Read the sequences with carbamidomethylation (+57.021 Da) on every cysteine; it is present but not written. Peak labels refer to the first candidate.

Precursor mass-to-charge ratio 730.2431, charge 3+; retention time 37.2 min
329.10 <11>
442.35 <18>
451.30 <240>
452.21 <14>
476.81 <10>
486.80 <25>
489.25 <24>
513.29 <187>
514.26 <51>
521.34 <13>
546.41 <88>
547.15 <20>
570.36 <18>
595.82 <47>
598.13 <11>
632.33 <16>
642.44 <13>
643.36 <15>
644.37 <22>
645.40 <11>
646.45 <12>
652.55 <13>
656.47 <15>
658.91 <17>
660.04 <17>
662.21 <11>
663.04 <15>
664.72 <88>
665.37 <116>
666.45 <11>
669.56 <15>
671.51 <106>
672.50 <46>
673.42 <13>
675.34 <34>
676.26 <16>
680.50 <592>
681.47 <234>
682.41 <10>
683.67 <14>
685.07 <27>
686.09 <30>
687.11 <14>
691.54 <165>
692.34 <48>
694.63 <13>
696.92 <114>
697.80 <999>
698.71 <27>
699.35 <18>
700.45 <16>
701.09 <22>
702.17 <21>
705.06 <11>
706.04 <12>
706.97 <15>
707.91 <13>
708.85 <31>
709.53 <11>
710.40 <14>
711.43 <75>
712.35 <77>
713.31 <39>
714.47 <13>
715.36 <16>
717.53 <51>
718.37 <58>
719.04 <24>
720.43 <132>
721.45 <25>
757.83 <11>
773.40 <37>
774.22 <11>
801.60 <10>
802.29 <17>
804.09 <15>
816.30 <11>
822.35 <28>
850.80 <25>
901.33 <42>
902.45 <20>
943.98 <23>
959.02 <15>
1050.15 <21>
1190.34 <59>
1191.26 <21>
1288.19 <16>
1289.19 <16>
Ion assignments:
y5	489.25
y6	546.41
y7	675.34
y9	901.33
y9 2+	451.30
y10 2+	486.80
b8	1050.15
b13 2+	822.35
b14 2+	850.80
b10-H3PO4	1190.34
b10-H3PO4 2+	595.82
b11-H3PO4 2+	644.37
b12-H3PO4 2+	708.85
b13-H3PO4 2+	773.40
prec-H3PO4 3+	697.80
y7 iso1	676.26
y9 iso1	902.45
b10-H3PO4 iso1	1191.26
First choice: RES[Phospho]DES[Phospho]GES[Phospho]APEEGGEGAR
Confidence: probable, 90%
Elemental formula: C74H120N25O46P3 | Theoretical neutral mass: 2187.7032 Da | Matched intensity: 37% | Bond coverage: 6 of 18 | Protein: Autophagy-related protein 9A (Atg9a, Q68FE2) | Position in protein: 733-751 | Species: Mus musculus | Measured neutral mass: 2187.707 Da | Order not fixed by the main ion series: R1-E8, P11-E12, G15-R19

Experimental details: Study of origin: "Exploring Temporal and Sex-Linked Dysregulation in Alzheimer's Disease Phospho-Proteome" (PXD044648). organism=Mus musculus. Sample details: material: hippocampus; time: 9 months of age; extract: TiO2-enriched phosphopeptides. For digestion, trypsin was used. The mass spectrometer used was LTQ Orbitrap Elite, with CID as the fragmentation method. Fragment m/z values are accurate only to about 0.5.